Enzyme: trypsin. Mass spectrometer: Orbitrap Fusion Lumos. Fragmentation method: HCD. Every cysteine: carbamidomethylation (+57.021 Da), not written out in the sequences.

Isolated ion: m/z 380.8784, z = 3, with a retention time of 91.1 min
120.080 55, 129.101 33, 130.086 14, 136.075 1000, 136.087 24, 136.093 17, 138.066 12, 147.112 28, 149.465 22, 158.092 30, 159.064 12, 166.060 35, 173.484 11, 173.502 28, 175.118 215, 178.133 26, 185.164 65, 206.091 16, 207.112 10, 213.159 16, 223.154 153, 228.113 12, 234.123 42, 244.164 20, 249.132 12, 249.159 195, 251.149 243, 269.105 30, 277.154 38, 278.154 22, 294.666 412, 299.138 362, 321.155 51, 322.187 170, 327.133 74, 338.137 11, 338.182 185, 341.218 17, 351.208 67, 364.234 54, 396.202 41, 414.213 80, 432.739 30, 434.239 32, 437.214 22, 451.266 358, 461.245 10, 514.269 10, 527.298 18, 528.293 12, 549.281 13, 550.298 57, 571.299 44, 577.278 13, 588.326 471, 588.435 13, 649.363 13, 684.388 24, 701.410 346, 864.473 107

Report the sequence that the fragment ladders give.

The 3+ precursor at m/z 380.8784 corresponds to a neutral mass of 1139.613 Da.

y series from the C-terminal end, starting value H2O + H+ (19.018):
y1 175.118: +156.100 = R
y2 338.182: +163.064 = Y
y3 451.266: +113.084 = L/I
y4 588.326: +137.060 = H
y5 701.410: +113.084 = L/I
y6 864.473: +163.063 = Y
End of the y ladder to MH+: 276.15 = possibly L/I + Y

Reading, N- to C-terminus: <276.15>YLHLYR (unresolved stretches are given as masses). Each L may be isoleucine.

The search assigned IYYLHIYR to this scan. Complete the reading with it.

- IY: calculated 276.147, observed 276.15
Whole peptide: calculated 1139.613 Da, measured 1139.613.

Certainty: 99%
Annotation: y1 (175.12), y2 (338.18), y3 (451.27), y4 (588.33), y4^2+ (294.67), y5 (701.41), y5^2+ (351.21), y6 (864.47), y6^2+ (432.74), y7^2+ (514.27), b2 (277.15), y1-NH3 (158.09), y2-NH3 (321.16), y3-NH3 (434.24), y4-NH3 (571.30), y5-NH3 (684.39), a2 (249.16), int. LH-CO (223.15), int. LH (251.15), int. YY-CO (299.14), int. YY (327.13), int. LHI (364.23), int. YLH (414.21), int. YLHI (527.30), int. YYLH (577.28), immonium Y (136.08)